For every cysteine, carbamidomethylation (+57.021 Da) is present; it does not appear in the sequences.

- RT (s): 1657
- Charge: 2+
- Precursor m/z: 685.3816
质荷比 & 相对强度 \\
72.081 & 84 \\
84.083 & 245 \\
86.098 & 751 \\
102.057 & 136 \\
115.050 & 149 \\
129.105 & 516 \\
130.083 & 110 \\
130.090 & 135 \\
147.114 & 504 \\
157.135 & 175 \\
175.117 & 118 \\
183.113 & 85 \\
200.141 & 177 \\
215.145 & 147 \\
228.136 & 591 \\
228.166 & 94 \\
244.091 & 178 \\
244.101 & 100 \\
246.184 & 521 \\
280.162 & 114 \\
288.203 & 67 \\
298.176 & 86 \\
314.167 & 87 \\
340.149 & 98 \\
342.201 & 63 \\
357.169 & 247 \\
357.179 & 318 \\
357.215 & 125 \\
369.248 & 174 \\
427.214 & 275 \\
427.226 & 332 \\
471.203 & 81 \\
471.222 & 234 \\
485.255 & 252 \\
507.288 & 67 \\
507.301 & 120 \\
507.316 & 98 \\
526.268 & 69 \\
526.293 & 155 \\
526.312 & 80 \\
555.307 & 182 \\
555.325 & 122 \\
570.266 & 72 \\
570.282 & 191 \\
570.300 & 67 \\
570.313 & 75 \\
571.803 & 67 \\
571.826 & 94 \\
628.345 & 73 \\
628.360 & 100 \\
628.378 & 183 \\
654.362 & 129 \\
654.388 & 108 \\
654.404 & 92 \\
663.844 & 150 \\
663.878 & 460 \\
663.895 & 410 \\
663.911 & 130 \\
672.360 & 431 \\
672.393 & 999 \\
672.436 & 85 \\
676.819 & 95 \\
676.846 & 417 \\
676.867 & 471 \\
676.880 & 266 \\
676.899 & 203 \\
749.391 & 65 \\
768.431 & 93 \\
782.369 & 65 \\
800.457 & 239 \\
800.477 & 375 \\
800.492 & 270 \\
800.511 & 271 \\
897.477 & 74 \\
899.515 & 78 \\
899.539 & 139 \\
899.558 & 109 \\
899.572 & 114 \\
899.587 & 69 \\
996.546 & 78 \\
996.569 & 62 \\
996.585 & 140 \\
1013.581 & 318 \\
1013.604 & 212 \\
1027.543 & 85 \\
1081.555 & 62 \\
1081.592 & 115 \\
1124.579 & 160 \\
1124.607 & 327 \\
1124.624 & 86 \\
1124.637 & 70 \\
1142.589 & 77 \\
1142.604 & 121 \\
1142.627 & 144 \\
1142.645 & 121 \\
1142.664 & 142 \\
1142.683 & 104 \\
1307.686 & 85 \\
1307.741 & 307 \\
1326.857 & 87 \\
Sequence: [+43.0058]-ALENVKPSLEVK
Certainty: fairly high, 90%
Formula: C60H104N16O20 | Share of listed intensity explained: 38% | Backbone bonds with an ion: 8 of 11 | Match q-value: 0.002 | Species: Streptomyces globisporus | Order not shown by the fragments: P7-E10
Assigned peaks: [(72.081, "imm(V)"), (86.098, "imm(L/I)"), (102.057, "imm(E)"), (115.050, "b1"), (147.114, "y1"), (200.141, "a2"), (228.136, "b2"), (246.184, "y2"), (298.176, "PSL internal"), (342.201, "LEV internal"), (357.179, "b3"), (357.215, "y3-H2O"), (471.222, "b4"), (507.301, "y9++"), (526.293, "PSLEV internal"), (570.282, "b5"), (571.826, "y10++"), (628.360, "y11++"), (654.388, "y6-H2O"), (672.393, "y6"), (676.880, "prec-NH3++"), (800.492, "y7"), (899.558, "y8"), (996.569, "y9-NH3"), (1013.604, "y9"), (1124.607, "b10"), (1124.637, "y10-H2O"), (1142.645, "y10")]

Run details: The sample was taken from Streptomyces globisporus. The digesting enzyme was trypsin. The spectra were recorded on TripleTOF 5600.